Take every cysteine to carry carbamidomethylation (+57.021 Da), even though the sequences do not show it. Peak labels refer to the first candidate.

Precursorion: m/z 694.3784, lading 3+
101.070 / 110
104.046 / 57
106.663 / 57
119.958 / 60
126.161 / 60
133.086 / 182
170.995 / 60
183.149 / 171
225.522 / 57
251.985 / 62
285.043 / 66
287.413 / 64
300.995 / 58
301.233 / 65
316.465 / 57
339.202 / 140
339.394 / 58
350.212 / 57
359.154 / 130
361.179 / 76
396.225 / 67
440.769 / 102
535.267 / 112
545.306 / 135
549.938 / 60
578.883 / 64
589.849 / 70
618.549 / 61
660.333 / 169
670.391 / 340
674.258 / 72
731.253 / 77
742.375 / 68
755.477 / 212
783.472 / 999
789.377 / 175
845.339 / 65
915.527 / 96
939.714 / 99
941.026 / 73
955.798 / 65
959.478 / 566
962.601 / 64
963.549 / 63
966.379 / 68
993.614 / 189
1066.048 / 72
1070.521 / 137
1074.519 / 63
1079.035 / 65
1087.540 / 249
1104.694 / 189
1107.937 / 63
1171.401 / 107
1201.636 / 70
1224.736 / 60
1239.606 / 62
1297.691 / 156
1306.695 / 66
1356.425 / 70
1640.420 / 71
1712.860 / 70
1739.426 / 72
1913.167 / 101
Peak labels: 361.179 y3; 545.306 y5; 660.333 y6; 789.377 y7; 959.478 y9; 1087.540 y10; 1297.691 y12; 670.391 b6; 783.472 b7; 440.769 b8^2; 993.614 b9; 589.849 b11^2; 1070.521 y10-NH3; 535.267 y10-H2O^2; 755.477 a7; 339.202 int(PLQ); 396.225 int(PLQG); 101.070 imm(Q)
Top hit: RLETVALPLQGLEDLAADR picked at isotope +1 - 0.90
PTMs: none
Elemental formula: C90H154N26O30
Calculated mass: 2079.1324 Da
Explained intensity: 53%
Cleavages seen: 10 of 18
Protein match: Microtubule-actin cross-linking factor 1, isoforms 1/2/3/4/5 (MACF1, Q9UPN3)
Residues: 4771-4789
Neutral mass: 2080.113 Da (M+1 peak)
Stretches of unproven order: R1-A6, L15-A16, A17-R19

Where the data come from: Origin (species): Homo sapiens. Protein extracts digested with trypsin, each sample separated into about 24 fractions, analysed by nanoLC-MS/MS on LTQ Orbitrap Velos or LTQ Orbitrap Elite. The protease used was trypsin. The peptide ions were fragmented by HCD.